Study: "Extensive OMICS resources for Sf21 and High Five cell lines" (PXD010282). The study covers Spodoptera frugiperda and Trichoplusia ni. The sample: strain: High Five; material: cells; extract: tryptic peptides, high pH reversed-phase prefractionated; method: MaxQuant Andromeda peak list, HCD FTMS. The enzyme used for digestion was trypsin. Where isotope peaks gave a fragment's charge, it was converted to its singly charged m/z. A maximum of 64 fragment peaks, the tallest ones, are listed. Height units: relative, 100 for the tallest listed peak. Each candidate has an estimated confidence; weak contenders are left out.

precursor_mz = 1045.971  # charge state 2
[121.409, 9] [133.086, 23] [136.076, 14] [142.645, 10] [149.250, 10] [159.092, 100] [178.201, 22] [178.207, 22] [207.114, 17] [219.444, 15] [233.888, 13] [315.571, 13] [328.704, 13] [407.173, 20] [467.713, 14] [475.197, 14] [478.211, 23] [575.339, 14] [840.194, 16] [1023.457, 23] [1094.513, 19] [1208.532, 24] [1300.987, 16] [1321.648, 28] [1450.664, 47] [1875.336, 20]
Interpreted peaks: 575.34 -> y5 | 1023.46 -> y9 | 1094.51 -> y10 +A | 1208.53 -> y11 +N | 1321.65 -> y12 +L | 1450.66 -> y13 +E | 478.21 -> b4 | 207.11 -> a2 | 407.17 -> int. YWG | 136.08 -> Imm-Y | 159.09 -> Imm-W
Likeliest peptide: AYWGYELNADSMDSVIEK (confidence 90%)
Modifications: none; Formula: C93H135N21O32S; Calculated mass: 2089.9303 Da; Bond coverage: 7 of 17